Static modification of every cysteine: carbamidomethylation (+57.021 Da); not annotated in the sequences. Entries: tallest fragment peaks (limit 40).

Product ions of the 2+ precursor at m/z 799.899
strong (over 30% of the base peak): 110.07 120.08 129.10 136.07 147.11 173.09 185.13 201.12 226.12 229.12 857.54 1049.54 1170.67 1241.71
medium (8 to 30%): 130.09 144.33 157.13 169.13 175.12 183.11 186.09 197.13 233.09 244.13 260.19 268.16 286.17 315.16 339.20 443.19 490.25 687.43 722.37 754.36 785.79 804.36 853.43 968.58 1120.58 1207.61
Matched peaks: 147.11 (y1), 490.25 (y4), 754.36 (y6), 853.43 (y7), 1049.54 (y9), 1120.58 (y10), 1207.61 (y11), 229.12 (b2), 129.10 (y1-H2O), 130.09 (y1-NH3), 201.12 (a2), 268.16 (int APV), 136.07 (immonium Y)
Putative IDs:
  EVYSAPVVTYEDVK - 99%
Modifications: none | Bond coverage: 8 of 13 | Precursor neutral mass: 1597.783 Da | Residues the ladder does not order: E1-V2, P6-V7, T9-Y10, E11-V13

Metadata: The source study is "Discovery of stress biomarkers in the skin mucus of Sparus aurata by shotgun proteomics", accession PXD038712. Sampled organism(s): Sparus aurata. Sample conditions: material: skin mucus; treatment: repeated net-handling. Proteins were cut into peptides with trypsin. The instrument was Q Exactive.